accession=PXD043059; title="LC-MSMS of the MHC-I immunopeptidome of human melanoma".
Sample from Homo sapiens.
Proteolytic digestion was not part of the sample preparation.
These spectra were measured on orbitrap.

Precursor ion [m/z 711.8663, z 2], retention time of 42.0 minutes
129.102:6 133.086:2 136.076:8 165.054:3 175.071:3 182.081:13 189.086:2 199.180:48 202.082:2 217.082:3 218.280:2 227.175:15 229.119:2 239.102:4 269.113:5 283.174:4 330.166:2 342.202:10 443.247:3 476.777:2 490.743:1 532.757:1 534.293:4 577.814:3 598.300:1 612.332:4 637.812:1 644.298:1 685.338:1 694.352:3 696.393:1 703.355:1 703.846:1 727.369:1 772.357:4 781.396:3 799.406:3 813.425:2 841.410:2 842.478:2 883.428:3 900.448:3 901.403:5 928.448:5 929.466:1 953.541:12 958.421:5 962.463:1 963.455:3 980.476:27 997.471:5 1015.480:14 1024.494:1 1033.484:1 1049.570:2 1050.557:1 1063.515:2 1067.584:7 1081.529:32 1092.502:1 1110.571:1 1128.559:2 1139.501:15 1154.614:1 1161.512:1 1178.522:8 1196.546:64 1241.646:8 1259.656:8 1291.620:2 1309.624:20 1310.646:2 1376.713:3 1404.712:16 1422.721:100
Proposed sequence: LLDTPREKNSSY (0.99)
Calculated mass: 1421.7151 Da
Error: +2.1 ppm
Measured neutral mass: 1421.718 Da
What each peak is: immonium Y 136.076, internal SS 175.071, y1 182.081, internal DT-CO 189.086, a2 199.180, internal NS 202.082, internal DT 217.082, b2 227.175, internal LD 229.119, y2 269.113, internal LDT 330.166, b3 342.202, b4 443.247, y8++ 490.743, y9-NH3++ 532.757, b9++ 534.293, b10++ 577.814, precursor-NH3++ 703.355, y7 883.428, b8 953.541, y8-H2O 962.463, y8-NH3 963.455, y8 980.476, b9-H2O 1049.570, b9-NH3 1050.557, y9-H2O 1063.515, b9 1067.584, y9 1081.529, b10 1154.614, y10 1196.546, b11 1241.646, y11-H2O 1291.620, y11 1309.624, precursor 1422.721